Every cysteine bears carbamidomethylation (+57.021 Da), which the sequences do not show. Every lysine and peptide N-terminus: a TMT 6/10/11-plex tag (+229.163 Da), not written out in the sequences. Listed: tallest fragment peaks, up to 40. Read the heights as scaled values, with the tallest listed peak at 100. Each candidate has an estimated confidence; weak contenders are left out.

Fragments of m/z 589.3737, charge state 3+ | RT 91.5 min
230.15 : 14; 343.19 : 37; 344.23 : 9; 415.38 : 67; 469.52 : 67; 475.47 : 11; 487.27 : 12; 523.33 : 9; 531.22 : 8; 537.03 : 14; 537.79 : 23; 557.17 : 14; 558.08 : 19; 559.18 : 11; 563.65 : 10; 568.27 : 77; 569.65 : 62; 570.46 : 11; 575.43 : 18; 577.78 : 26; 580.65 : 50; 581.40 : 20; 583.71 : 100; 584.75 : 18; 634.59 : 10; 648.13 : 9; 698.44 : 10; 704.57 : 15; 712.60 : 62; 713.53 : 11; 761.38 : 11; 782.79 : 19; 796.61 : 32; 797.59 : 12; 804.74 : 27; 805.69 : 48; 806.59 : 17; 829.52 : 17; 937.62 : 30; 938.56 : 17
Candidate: LRLPLDKEPAR
Chance of being right: 0.99
Other possibilities: none in contention
Theoretical neutral mass: 1765.0980 Da
Precursor mass error: +0.7 ppm
Bonds covered: 6 of 10
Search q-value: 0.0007
Organism: Homo sapiens
Measured neutral mass: 1765.099 Da
What each peak is: 343.19 -> y3 or b1; 415.38 -> y5++; 469.52 -> b6++; 475.47 -> y10+++ or b8+++; 577.78 -> y8++; 583.71 -> precursor-H2O+++; 634.59 -> y9++; 648.13 -> b7++; 712.60 -> y10++ or b8++; 761.38 -> b9++; 796.61 -> b10++; 829.52 -> y5; 937.62 -> b6; 938.56 -> b6 13C

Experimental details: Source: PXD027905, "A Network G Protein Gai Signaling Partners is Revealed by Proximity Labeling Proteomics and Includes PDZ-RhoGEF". Sample from Homo sapiens. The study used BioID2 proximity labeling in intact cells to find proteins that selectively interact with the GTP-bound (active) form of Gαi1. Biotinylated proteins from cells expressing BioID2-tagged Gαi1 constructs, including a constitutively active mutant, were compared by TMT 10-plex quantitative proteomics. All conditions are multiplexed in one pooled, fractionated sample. Proteolysis: trypsin. Spectra were acquired by CID fragmentation; the instrument was Orbitrap Fusion. Fragment tolerance: 0.5 m/z.